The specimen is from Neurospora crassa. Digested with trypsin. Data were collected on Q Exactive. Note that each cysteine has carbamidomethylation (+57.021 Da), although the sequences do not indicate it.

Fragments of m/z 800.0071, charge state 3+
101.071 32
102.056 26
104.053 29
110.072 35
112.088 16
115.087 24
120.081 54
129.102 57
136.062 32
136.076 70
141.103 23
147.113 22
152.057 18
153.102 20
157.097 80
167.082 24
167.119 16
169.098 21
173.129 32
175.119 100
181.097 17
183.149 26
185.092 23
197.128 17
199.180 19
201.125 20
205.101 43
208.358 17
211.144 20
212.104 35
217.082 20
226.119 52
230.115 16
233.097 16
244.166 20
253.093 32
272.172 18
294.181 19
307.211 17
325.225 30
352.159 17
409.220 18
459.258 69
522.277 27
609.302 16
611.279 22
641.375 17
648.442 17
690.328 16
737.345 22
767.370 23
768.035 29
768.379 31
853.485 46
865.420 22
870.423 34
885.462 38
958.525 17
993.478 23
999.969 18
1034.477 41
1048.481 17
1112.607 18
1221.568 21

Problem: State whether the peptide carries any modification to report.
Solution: Yep: phosphorylation on S3.

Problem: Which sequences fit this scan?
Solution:
- TMS(ph)GSDAGRPHPMQQQAEYAR [90%]
- TMSGS(ph)DAGRPHPMQQQAEYAR [10%]

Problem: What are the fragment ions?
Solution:
101.071 immonium Q
102.056 immonium E
104.053 immonium M
110.072 immonium H
112.088 immonium R-NH3
136.076 immonium Y
175.119 y1
205.101 a2
233.097 b2
409.220 y3
609.302 y5
611.279 y10++
737.345 y6
865.420 y7
870.423 y15++
993.478 y8
999.969 y18++
1034.477 y19-H3PO4++
1221.568 y10

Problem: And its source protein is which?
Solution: Histone deacetylation protein Rxt3 (NCU08417, V5INS1), residues 347 to 367.